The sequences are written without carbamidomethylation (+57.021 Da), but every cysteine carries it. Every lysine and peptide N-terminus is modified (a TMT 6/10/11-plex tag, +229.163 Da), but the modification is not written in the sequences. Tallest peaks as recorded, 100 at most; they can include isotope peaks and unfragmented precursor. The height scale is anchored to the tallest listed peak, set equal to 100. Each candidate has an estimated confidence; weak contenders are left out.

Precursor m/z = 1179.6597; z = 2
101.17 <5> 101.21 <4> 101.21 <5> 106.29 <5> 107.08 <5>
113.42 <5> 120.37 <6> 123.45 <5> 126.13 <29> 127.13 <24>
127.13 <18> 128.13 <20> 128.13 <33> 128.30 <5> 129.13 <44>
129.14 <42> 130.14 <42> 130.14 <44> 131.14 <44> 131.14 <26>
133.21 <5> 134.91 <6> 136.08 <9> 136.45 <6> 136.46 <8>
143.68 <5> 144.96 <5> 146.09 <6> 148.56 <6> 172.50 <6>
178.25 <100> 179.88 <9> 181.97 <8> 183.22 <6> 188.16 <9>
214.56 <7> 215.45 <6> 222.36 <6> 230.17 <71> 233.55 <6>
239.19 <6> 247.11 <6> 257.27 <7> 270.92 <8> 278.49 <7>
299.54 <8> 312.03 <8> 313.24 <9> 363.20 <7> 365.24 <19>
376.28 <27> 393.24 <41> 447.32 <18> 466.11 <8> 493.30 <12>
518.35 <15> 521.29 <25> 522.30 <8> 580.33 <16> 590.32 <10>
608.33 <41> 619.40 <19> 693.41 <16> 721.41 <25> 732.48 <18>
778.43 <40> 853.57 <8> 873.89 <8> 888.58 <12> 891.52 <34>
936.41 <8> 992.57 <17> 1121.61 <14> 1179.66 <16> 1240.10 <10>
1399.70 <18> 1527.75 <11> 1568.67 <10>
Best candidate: YQSLGLTEYDAGVLTAAK
Match confidence: secure
Other contenders: nothing close
Mods: only the fixed ones
Chemical formula: C101[13C]8H174N22[15N]2O33
Calculated monoisotopic mass: 2357.2884 Da
Precursor mass error: +7.0 ppm
Protein match: Aspartyl/glutamyl-tRNA(Asn/Gln) amidotransferase subunit B (gatB, B8FP47)
Residues: 313-330
Taxon: Desulfitobacterium hafniense
Precursor neutral mass: 2357.305 Da
Fragment assignments: reporter ion (126.13), reporter ion (127.13), reporter ion (127.13), reporter ion (128.13), reporter ion (128.13), reporter ion (129.13), reporter ion (129.14), reporter ion (130.14), reporter ion (130.14), reporter ion (131.14), reporter ion (131.14), Imm-Y (136.08), cleaved tag (230.17), a1 (365.24), y1 (376.28), b1 (393.24), y2 (447.32), a2 (493.30), y3 (518.35), b2 (521.29), b2 iso1 (522.30), a3 (580.33), b3-18 (590.32), b3 (608.33), y4 (619.40), a4 (693.41), b4 (721.41), y5 (732.48), b5 (778.43), y7 (888.58), b6 (891.52), b7 (992.57), b8 (1121.61), parent(2+) (1179.66), b10 (1399.70), b12 (1527.75)

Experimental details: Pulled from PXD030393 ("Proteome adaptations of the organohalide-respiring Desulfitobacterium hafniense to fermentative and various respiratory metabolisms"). The sample was obtained from Desulfitobacterium hafniense DCB-2. Experimental condition: strain: DCB-2; material: cells; extract: OFF-Gel peptide fraction; fraction: 02. Enzyme: trypsin. Precursors were fragmented using HCD; instrument: Orbitrap Fusion Lumos.